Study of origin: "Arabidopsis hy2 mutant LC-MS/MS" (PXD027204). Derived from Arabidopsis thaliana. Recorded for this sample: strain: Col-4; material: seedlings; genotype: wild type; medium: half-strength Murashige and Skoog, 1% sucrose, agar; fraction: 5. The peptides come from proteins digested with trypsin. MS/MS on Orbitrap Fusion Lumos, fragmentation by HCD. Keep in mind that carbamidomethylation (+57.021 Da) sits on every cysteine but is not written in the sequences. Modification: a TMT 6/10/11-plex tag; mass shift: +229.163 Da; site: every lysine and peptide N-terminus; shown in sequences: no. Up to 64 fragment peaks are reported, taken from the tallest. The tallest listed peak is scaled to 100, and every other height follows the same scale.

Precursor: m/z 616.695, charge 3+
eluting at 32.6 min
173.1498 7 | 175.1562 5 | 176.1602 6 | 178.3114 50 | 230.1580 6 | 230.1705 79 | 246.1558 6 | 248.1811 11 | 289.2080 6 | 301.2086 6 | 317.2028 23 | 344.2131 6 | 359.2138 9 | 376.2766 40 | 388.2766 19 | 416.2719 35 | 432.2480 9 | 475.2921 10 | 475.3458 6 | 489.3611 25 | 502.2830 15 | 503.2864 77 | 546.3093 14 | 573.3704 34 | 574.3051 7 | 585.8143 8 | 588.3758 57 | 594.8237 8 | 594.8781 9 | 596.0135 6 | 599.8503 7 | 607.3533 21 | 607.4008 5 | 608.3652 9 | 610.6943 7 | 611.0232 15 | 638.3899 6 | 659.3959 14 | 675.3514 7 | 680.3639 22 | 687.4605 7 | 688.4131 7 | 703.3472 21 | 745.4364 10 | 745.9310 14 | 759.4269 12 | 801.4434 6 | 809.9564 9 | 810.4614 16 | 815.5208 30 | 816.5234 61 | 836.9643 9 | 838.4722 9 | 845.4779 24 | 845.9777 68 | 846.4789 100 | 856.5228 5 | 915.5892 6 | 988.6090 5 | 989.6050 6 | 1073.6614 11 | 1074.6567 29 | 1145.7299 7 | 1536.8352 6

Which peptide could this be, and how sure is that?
{"ENTEPSKDLK": "very strong"}

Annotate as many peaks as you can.
230.1705 [whole tag], 376.2766 [y1+], 573.3704 [y6++], 489.3611 [y2+], 680.3639 [b8++], 703.3472 [b4+], 611.0232 [precursor-NH3+++], 546.3093 [a3+], 745.4364 [y9++], 359.2138 [b1+], 610.6943 [precursor-H2O+++], 574.3051 [b3+], 675.3514 [a4+], 1145.7299 [y6+], 688.4131 [y8++]

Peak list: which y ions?
y1, y2, y6, y8 and y9.

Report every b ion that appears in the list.
b1, b3, b4 and b8.

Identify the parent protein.
Similarity to heat shock protein (Q9FND5), residues 440 to 449 (shared; other genes: 5).

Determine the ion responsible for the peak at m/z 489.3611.
You are looking at y2+ at m/z 489.3611, which corresponds to the last 2 residues (LK), charge 1+.